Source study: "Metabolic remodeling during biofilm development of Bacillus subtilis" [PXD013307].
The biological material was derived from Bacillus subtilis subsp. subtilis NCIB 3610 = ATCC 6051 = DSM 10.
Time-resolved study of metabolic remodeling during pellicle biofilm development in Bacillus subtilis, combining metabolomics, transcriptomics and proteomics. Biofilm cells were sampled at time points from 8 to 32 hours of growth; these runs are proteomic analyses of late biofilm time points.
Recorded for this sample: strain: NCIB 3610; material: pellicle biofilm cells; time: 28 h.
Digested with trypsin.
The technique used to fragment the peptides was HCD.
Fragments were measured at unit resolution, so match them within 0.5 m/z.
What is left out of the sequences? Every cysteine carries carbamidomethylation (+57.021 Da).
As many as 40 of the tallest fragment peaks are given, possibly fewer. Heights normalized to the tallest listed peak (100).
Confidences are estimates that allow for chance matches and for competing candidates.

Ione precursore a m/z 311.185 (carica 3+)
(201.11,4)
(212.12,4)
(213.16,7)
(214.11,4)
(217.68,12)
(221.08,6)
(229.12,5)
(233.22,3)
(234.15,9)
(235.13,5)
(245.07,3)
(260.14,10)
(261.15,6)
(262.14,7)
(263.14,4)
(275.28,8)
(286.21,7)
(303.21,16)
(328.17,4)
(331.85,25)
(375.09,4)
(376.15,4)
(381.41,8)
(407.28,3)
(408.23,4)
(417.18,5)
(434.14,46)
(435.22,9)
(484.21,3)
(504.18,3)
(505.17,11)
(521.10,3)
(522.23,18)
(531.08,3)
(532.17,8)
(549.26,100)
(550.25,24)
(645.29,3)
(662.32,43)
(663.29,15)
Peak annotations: y2 +KR (303.21), y3 +M (434.14), y3^2 (217.68), y4 +D (549.26), y4^2 (275.28), y5 +L (662.32), y5^2 (331.85), y6^2 +V (381.41), y3 13C (435.22), y4 13C (550.25), y5 13C (663.29)
Putative IDs: {"GIVLDMKR": "99%"}
Calculated monoisotopic mass: 930.5321 Da
Measured neutral mass: 930.533 Da